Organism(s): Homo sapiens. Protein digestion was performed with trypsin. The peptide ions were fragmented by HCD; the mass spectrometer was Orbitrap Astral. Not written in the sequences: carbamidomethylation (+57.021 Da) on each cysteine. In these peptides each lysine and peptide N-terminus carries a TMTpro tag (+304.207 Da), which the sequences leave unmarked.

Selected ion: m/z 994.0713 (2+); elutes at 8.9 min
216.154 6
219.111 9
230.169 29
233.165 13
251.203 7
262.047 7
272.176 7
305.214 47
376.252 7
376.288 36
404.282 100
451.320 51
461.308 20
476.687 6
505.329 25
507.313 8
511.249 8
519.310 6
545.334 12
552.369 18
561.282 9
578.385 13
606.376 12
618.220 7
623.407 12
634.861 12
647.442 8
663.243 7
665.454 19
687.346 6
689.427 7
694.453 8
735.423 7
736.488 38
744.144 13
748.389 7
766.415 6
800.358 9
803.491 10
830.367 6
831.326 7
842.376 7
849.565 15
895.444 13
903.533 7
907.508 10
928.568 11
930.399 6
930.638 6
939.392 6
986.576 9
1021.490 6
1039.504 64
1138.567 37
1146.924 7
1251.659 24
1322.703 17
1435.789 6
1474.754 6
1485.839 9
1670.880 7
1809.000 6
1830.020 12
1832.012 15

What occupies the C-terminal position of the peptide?
Residue: lysine (K).

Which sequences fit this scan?
VTTCGTDVIALTK (very high)

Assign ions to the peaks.
451.32  y1
552.37  y2
665.45  y3
736.49  y4
849.57  y5
404.28  b1
505.33  b2
606.38  b3
766.42  b4
1039.50  b7
1138.57  b8
1251.66  b9
1322.70  b10
1435.79  b11
647.44  y3-H2O
930.64  y6-H2O
748.39  b4-H2O
1021.49  b7-H2O
376.29  a1
578.39  a3
305.21  whole tag

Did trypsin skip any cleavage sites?
No.

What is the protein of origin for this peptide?
BLOC-1-related complex subunit 7 (BORCS7, Q96B45), residues 25 to 37.

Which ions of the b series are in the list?
b1, b2, b3, b4, b7, b8, b9, b10 and b11.